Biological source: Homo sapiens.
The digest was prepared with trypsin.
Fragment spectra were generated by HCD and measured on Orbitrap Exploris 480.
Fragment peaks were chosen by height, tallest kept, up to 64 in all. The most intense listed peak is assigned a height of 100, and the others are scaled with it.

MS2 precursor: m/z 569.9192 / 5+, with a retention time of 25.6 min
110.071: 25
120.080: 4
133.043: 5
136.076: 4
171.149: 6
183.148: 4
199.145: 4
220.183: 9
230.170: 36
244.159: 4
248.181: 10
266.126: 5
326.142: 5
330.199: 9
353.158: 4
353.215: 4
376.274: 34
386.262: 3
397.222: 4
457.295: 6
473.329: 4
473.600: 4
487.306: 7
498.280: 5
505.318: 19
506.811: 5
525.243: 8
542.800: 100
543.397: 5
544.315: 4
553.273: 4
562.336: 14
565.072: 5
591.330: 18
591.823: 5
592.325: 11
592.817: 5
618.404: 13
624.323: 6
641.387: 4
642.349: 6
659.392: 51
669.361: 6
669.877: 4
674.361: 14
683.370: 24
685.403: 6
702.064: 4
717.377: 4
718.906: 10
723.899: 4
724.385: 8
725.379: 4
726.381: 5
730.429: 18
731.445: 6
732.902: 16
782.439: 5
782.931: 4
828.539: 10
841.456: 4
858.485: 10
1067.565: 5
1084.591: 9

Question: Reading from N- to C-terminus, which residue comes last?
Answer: Lysine, K.

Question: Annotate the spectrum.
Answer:
376.274  y1
505.318  y2
562.336  y3
659.392  y4
330.199  y4++
730.429  y5
858.485  y6
498.280  y7++
592.325  y9++
457.295  b2
685.403  b4
1084.591  b7
542.800  b7++
591.330  b8++
683.370  b10++
732.902  b11++
782.439  b12++
487.306  y2-H2O
244.159  y2-H2O++
641.387  y4-H2O
841.456  y6-NH3
1067.565  b7-NH3
674.361  b10-H2O++
723.899  b11-H2O++
724.385  b11-NH3++
171.149  VV-CO internal
199.145  VV internal
266.126  HQ internal
353.158  SHQ internal
110.071  imm(H)
230.170  whole tag

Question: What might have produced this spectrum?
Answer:
1. [+229.1629]-NILDRQDPPSVVVTSHQAPGEK[+229.1629]	secure

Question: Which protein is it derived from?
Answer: Zinc-alpha-2-glycoprotein (AZGP1, P25311), residues 199 to 220.

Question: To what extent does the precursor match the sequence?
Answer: Expected m/z 569.9173; deviation +3.4 ppm.